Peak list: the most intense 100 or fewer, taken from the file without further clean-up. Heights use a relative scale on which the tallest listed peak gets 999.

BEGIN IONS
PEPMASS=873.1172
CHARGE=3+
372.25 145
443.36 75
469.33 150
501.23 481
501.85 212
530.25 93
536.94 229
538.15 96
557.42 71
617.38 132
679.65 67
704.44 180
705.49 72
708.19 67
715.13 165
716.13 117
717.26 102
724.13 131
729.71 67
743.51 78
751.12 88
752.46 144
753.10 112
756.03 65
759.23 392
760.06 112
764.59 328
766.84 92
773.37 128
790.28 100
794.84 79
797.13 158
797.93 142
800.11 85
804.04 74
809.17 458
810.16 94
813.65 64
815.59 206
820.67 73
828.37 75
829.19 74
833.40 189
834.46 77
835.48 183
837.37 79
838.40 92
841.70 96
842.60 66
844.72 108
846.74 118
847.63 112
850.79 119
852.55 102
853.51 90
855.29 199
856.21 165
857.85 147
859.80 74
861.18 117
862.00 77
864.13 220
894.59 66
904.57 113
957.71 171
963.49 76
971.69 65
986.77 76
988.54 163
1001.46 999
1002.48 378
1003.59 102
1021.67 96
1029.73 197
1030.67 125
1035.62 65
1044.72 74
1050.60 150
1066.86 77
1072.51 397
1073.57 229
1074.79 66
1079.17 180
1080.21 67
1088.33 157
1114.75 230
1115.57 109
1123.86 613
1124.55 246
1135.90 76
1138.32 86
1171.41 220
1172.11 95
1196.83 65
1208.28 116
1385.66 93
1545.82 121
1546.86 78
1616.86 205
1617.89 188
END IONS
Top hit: YIALVDELAGADKSVAPAESSSAPAGK
Probability: 99%
Mass error: +0.6 ppm
Bond coverage: 14 of 26
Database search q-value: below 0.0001
Observed mass: 2616.330 Da
Fragment assignments: 372.25 = y4, 530.25 = y6 +SA, 617.38 = y7 +S, 704.44 = y8 +S, 833.40 = y9 +E, 904.57 = y10 +A, 1001.46 = y11 +P, 1072.51 = y12 +A, 536.94 = y12^2, 815.59 = y18^2, 850.79 = y19^2 +A, 1029.73 = y22^2 +DEL, 988.54 = b9, 724.13 = b14^2, 1545.82 = b15 +V, 773.37 = b15^2, 1616.86 = b16 +A, 809.17 = b16^2, 957.71 = b19^2 +PAE, 1044.72 = b21^2 +SS, 1088.33 = b22^2 +S, 1123.86 = b23^2 +A, 1172.11 = b24^2 +P, 764.59 = b15-H2O^2, 800.11 = b16-H2O^2, 1035.62 = b21-H2O^2, 1114.75 = b23-H2O^2, 501.23 = y11^2 or y16^3, 1079.17 = y23^2 or b22-H2O^2, 705.49 = y8 iso1, 834.46 = y9 iso1, 1002.48 = y11 iso1, 1073.57 = y12 iso1, 1546.86 = b15 iso1, 1617.89 = b16 iso1

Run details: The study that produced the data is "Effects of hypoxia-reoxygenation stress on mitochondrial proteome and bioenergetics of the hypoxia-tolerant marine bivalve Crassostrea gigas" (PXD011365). Taxonomy: Magallana gigas. Recorded for this sample: material: gill mitochondria; extract: phosphoprotein-enriched mitochondrial proteins. The enzyme used for digestion was trypsin. Expect fragment mass errors of up to 0.5 m/z.